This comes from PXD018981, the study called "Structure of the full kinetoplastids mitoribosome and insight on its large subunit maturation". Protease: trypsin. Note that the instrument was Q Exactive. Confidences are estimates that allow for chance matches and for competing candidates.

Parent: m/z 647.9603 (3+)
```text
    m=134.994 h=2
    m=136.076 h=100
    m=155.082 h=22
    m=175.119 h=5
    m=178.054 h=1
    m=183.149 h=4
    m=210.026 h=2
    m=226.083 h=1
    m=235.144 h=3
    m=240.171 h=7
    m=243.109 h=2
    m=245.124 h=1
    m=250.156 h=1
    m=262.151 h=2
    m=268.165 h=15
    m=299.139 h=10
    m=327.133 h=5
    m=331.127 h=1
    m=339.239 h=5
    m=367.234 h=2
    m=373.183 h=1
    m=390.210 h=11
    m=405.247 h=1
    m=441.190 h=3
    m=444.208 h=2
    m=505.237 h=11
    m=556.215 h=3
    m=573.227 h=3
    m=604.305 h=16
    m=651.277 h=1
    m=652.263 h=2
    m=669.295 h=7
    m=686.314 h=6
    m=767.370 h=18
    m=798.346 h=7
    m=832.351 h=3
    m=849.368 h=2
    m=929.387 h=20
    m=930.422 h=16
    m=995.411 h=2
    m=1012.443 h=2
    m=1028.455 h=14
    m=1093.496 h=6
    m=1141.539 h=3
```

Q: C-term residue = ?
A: R, that is, arginine.

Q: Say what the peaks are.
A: 175.119 y1; 262.151 y2; 390.210 y3; 505.237 y4; 604.305 y5; 767.370 y6; 1093.496 y8; 243.109 b2; 573.227 b5; 686.314 b6; 849.368 b7; 1012.443 b8; 245.124 y2-NH3; 373.183 y3-NH3; 226.083 b2-NH3; 327.133 b3-NH3; 832.351 b7-NH3; 995.411 b8-NH3; 331.127 internal TDN; 444.208 internal TDNL; 136.076 Imm-Y

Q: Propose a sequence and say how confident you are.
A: NQTDNLYYYYVDQSR
Confidence: confident, 99%

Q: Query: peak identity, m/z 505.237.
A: The peak at m/z 505.237 is y4: the last 4 residues (DQSR), charge 1+.